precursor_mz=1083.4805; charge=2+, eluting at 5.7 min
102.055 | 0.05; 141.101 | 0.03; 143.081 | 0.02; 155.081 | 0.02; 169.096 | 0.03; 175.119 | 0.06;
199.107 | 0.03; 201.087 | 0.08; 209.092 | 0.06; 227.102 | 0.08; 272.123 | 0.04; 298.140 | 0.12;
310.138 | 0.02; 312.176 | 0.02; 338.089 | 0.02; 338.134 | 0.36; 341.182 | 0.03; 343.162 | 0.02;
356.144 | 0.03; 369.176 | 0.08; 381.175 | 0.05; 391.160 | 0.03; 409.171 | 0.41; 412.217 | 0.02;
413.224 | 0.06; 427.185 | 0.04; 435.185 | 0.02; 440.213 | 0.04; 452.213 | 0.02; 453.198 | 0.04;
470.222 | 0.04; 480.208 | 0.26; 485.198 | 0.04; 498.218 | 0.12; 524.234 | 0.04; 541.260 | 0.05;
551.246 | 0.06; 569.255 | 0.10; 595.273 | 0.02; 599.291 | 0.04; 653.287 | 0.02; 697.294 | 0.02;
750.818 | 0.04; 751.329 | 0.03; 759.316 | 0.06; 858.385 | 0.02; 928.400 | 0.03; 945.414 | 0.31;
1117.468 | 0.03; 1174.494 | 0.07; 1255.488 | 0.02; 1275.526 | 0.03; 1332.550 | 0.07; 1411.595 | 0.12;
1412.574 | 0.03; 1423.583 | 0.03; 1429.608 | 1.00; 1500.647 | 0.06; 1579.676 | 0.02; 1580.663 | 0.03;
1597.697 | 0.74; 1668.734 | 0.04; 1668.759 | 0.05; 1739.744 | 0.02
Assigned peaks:
ion	m/z
y14	1429.61
y16	1597.70
b4-H2O	409.17
b3-H2O	338.13
y8	945.41
b5-H2O	480.21
b5	498.22
int. PEA	298.14
y14-H2O	1411.60
b6	569.26
int. EA	201.09
b2	227.10
int. PEAA	369.18
y13	1332.55
y11	1174.49
y1	175.12
b2-H2O	209.09
y6	759.32
y15	1500.65
y3	413.22
b6-H2O	551.25
a6	541.26
a1	102.06
y15²⁺	750.82
y17	1668.73
b4	427.19
y5	599.29
int. PGTGGD	485.20
a5	470.22
int. EAA	272.12
int. PEAAA	440.21
y14-NH3	1412.57
y12	1275.53
int. AP-CO	141.10
a2	199.11
y16-NH3	1580.66
int. AP	169.10
y10	1117.47
y8-NH3	928.40
b3	356.14
y2	312.18
y7	858.39
int. PG	155.08
int. AA	143.08
y16-H2O	1579.68
int. EAAA	343.16
Candidates, best first:
#1 EPEAAAPAPGTGGDSVC[Carbamidomethyl]GETHR (confidence 99%)
Modifications: carbamidomethylation on C17
Elemental formula: C87H136N28O35S
Mass error: +1.0 ppm
Bond coverage: 18 of 21
Measured neutral mass: 2164.946 Da
Order not fixed by the main ion series: E1-P2, G13-D14, G18-E19

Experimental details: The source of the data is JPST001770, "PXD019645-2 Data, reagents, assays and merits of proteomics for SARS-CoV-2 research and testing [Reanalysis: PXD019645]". The study provides deep-scale proteomes of cell lines used in SARS-CoV-2 research (Calu-3, Caco-2, ACE2-transfected A549 and Vero E6) and follows proteome changes in Vero E6 cells on viral infection. It also builds spectral libraries for DIA and PRM assays of SARS-CoV-2 proteins. Cleaved with trypsin. Measurements were performed with Orbitrap Fusion Lumos as the instrument.